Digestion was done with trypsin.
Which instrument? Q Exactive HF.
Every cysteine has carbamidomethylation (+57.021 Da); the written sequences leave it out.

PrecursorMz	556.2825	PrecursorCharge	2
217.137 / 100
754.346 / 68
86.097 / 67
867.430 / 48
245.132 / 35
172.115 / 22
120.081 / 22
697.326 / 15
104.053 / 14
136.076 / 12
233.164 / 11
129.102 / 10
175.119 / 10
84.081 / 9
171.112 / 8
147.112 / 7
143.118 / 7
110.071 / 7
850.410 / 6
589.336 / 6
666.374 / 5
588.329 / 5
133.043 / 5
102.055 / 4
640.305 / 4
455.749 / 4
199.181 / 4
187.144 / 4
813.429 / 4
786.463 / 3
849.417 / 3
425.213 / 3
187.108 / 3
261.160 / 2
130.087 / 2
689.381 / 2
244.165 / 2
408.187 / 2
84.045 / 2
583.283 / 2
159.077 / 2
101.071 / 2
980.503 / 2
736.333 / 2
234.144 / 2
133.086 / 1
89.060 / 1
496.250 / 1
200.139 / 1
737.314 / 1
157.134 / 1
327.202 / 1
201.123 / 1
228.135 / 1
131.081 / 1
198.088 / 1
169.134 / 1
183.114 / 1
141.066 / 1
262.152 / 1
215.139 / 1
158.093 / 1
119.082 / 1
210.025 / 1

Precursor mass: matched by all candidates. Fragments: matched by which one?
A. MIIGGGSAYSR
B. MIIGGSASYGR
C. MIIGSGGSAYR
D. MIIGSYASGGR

Answer: A
Matched b and y ions: 12 for A, 7 for B, 7 for C and 6 for D.

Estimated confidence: 0.99
Peak labels: 86.097 [imm. L/I]; 104.053 [imm. M]; 131.081 [internal SA-CO]; 136.076 [imm. Y]; 141.066 [internal SA-H2O]; 143.118 [internal IG-CO]; 158.093 [y1-NH3]; 159.077 [internal SA]; 171.112 [internal IG]; 175.119 [y1]; 217.137 [a2]; 228.135 [internal IGG]; 245.132 [b2]; 262.152 [y2]; 408.187 [y3-NH3]; 425.213 [y3]; 496.250 [y4]; 583.283 [y5]; 640.305 [y6]; 697.326 [y7]; 736.333 [y8-H2O]; 737.314 [y8-NH3]; 754.346 [y8]; 849.417 [y9-H2O]; 850.410 [b9]; 867.430 [y9]; 980.503 [y10]